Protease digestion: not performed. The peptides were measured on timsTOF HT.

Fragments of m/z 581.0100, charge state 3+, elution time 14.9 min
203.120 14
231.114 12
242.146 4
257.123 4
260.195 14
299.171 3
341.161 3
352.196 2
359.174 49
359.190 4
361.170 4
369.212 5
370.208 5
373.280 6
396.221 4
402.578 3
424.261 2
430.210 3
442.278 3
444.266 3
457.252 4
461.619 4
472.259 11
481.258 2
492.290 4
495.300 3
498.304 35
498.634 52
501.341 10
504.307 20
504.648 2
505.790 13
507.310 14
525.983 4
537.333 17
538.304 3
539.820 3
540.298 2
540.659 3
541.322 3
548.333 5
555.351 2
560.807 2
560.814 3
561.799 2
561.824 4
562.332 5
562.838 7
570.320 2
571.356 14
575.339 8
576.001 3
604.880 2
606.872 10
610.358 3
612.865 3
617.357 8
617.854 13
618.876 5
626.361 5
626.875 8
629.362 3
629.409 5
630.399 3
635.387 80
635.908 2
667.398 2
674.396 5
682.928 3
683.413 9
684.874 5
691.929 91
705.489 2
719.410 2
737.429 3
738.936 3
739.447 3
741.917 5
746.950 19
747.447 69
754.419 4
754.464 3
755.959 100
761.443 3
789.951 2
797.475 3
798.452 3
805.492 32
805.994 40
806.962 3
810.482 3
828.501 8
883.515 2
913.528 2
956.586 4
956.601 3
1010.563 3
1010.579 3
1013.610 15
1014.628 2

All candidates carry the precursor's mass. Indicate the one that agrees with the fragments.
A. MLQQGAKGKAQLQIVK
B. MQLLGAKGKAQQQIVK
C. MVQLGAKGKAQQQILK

C, that is, MVQLGAKGKAQQQILK. b and y ion matches: 1 for A, 1 for B and 19 for C.

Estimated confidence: 0.99
Assigned peaks:
y14^2+ 755.959
y13^2+ 691.929
y12^2+ 635.387
y14-17^2+ 747.447
b3 359.174
y15^2+ isotope 805.994
y15^2+ 805.492
y14^3+ 504.307
y15^3+ 537.333
y9 1013.610
y10^2+ 571.356
y9^2+ 507.310
y2 260.195
a2 203.120
b2 231.114
b4 472.259
y11^2+ 606.872
y4 501.341
y13-17^2+ 683.413
p-17^3+ 575.339
y7 828.501
y12-17^2+ 626.875
y10-17^2+ 562.838
y3 373.280
b13^2+ 684.874
y5 629.409
internal-QQI 370.208
y8 956.586
y13^3+ 461.619
internal-QQ 257.123
b3-18 341.161
internal-QLG 299.171
a4 444.266
b9 913.528